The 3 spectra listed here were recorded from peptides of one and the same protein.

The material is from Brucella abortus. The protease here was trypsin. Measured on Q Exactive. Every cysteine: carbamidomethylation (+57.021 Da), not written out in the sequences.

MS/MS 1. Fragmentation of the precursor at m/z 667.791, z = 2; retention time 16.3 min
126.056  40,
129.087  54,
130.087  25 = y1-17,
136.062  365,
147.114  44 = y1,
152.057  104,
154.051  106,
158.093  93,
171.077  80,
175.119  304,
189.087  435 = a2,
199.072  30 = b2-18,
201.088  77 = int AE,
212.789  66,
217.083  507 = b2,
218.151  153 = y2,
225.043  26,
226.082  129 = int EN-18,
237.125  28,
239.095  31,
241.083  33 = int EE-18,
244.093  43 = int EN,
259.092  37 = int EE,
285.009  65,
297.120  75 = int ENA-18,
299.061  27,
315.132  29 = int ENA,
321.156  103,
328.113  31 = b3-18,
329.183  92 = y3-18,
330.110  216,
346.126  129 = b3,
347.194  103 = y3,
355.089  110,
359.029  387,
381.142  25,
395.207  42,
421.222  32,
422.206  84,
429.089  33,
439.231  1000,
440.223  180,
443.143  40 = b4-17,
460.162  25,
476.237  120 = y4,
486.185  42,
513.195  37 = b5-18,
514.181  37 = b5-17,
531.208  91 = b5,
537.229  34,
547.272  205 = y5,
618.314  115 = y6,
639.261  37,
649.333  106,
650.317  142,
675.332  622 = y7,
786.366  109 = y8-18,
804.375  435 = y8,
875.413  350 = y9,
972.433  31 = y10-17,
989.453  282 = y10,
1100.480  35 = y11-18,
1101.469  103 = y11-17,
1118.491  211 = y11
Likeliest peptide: SEENAEGAAEEAK
Posterior probability: 99%

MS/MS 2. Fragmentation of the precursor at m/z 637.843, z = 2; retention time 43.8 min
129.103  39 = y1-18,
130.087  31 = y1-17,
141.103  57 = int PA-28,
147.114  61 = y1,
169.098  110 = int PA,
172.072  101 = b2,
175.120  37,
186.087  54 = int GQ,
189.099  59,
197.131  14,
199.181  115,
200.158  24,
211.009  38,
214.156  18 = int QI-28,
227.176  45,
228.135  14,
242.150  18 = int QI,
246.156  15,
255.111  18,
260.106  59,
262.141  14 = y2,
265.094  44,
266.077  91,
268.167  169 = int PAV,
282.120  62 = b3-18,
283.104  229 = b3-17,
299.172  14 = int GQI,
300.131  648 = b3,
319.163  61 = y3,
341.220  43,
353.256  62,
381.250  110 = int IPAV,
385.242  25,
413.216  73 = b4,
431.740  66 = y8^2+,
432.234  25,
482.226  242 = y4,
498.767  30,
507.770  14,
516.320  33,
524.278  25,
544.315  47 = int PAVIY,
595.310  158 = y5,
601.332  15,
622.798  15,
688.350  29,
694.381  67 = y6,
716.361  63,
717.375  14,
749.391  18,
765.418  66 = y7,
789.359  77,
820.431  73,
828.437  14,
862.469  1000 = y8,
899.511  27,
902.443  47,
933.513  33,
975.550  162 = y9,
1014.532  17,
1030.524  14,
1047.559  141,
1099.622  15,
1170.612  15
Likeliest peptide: NGQIPAVIYGDK
Posterior probability: 99%

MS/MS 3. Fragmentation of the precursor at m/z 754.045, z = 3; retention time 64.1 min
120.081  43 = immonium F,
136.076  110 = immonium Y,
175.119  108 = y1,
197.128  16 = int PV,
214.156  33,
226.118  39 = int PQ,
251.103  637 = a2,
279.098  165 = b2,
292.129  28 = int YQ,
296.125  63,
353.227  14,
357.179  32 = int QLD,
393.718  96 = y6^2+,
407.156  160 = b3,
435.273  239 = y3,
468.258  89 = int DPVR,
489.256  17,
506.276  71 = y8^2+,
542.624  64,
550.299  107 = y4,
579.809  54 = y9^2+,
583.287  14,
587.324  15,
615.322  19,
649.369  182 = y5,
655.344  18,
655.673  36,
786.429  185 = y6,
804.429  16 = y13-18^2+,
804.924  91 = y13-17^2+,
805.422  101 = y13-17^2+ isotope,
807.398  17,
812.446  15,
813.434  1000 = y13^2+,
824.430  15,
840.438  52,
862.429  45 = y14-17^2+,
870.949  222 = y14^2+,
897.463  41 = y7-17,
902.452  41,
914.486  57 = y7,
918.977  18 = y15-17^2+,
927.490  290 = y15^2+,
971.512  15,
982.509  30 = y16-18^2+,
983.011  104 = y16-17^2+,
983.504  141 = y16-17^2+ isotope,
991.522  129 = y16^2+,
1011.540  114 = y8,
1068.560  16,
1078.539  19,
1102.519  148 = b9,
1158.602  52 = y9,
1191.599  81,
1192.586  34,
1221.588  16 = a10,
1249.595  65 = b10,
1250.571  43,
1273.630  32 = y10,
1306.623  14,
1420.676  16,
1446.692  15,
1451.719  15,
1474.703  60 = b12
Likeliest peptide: DYQLDPVRDFPQHVDFLR
Posterior probability: 99%

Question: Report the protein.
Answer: Large ribosomal subunit protein bL25 (rplY, Q57BY2).

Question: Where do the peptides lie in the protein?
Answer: NGQIPAVIYGDK (26-37), DYQLDPVRDFPQHVDFLR (79-96), SEENAEGAAEEAK (192-204).

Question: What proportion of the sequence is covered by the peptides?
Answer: 21% of the sequence (43 out of 207 residues).